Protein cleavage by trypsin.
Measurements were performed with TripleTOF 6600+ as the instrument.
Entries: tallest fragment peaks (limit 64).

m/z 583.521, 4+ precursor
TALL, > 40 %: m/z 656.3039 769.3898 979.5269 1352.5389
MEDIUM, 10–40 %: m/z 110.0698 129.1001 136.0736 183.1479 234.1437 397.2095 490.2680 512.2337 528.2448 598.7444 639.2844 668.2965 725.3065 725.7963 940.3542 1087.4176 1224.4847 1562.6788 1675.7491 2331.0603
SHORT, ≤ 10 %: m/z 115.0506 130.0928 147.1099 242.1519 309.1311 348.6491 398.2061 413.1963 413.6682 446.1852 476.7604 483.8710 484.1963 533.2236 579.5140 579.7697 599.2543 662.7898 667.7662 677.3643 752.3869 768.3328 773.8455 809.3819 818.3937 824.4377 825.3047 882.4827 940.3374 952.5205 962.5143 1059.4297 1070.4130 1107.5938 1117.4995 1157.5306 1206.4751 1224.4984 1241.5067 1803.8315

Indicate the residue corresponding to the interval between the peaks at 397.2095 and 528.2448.
Gap: 131.0353 | Match: methionine (M) | Residue mass: 131.0405

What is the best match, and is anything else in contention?
* GGGHHSYEDFHQPILQMYSK - 0.99

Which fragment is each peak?
110.0698 immonium H, 115.0506 b2, 136.0736 immonium Y, 147.1099 y1, 234.1437 y2, 242.1519 int(LQ), 309.1311 b4, 348.6491 b7^2, 397.2095 y3, 413.1963 int(FHQ), 446.1852 b5, 483.8710 b13^3, 490.2680 y8^2, 528.2448 y4, 533.2236 b6, 639.2844 y5-17, 656.3039 y5, 667.7662 b12-18^2, 725.3065 b13^2, 769.3898 y6, 809.3819 y13-18^2, 818.3937 y13^2, 882.4827 y7, 940.3542 b9, 962.5143 y8-17, 979.5269 y8, 1059.4297 a10, 1087.4176 b10, 1107.5938 y9, 1206.4751 b11-18, 1224.4847 b11, 1352.5389 b12, 1562.6788 b14, 1675.7491 b15, 1803.8315 b16, 2331.0603 parent

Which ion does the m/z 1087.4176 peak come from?
The peak at m/z 1087.4176 is b10: the first 10 residues (GGGHHSYEDF), charge 1+.

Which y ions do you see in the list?
y1, y2, y3, y4, y5, y6, y7, y8, y9 and y13.

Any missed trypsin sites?
No site was missed.